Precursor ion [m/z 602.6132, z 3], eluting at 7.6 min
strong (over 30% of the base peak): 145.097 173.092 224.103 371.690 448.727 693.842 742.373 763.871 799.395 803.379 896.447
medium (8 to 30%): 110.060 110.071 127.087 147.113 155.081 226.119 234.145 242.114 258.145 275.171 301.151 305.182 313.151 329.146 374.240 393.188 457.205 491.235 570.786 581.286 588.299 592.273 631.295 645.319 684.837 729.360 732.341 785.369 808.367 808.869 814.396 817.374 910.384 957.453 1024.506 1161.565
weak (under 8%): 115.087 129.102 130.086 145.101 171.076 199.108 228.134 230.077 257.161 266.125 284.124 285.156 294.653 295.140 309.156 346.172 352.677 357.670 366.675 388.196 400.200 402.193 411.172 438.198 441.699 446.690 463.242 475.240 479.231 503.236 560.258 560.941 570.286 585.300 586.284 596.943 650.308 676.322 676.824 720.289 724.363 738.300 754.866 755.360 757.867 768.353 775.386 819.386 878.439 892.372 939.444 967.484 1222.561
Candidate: none found

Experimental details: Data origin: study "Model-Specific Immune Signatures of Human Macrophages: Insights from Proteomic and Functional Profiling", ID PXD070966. In terms of species, the sample is from Homo sapiens. Recorded for this sample: material: PBMC-derived macrophages; treatment: untreated; time: 48 h; medium: RPMI-1640 with 5% human serum and M-CSF. The enzyme used for digestion was trypsin. Fragmentation was carried out by HCD, with Orbitrap Exploris 480 as the instrument.